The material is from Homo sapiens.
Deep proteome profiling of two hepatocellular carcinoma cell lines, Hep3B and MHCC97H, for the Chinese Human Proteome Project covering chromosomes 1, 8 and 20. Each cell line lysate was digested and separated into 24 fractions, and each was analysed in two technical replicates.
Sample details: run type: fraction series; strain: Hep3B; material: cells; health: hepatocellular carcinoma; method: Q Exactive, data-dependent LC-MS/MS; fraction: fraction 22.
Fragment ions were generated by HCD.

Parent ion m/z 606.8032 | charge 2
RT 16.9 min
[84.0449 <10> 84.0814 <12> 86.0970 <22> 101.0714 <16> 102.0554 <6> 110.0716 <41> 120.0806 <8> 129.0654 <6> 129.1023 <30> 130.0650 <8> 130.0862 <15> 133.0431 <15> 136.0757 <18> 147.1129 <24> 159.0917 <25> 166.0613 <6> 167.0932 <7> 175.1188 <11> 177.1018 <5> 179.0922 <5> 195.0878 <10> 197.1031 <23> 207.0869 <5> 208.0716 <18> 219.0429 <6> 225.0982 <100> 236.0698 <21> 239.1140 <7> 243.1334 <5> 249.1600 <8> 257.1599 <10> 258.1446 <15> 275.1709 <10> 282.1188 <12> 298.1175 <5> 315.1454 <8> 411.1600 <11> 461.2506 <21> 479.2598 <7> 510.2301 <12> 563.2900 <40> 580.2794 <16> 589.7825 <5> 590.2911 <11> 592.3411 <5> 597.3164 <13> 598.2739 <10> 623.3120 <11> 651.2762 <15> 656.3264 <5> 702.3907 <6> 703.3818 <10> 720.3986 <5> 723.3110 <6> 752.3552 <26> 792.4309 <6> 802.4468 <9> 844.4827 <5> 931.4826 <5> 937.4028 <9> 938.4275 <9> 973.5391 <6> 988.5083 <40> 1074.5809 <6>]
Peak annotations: {"y(1)+ +K": 147.11, "y(2)+ +Q": 275.17, "y(3)+ +W": 461.25, "y(4)+ +E": 590.29, "y(5)+ +L": 703.38, "y(6)+ +V": 802.45, "y(7)+ +E": 931.48, "y(8)+ +G": 988.51, "y(9)++ +H": 563.29, "b(2)+ +SH": 225.10, "b(3)+ +G": 282.12, "b(4)+ +E": 411.16, "b(5)+ +V": 510.23, "b(6)+ +L": 623.31, "b(7)+ +E": 752.36, "b(8)+ +W": 938.43, "y(1)-H2O+": 129.10, "y(1)-NH3+": 130.09, "y(2)-H2O+": 257.16, "y(2)-NH3+": 258.14, "b(2)-H2O+": 207.09, "a(2)+": 197.10, "internal HG-CO": 167.09, "internal HG": 195.09, "internal LE": 243.13, "internal WQ": 315.15, "E-H2O immonium": 84.04, "K-NH3 immonium": 84.08, "L/I immonium": 86.10, "Q immonium": 101.07, "E immonium": 102.06, "H immonium": 110.07, "W immonium": 159.09}
Peptide call: SHGEVLEWQK
Estimated confidence: very high, 99%
PTMs: none | Elemental formula: C54H81N15O17 | Precursor mass error: -1.4 ppm | Cleavages seen: 9 of 9 | Order not fixed by the main ion series: none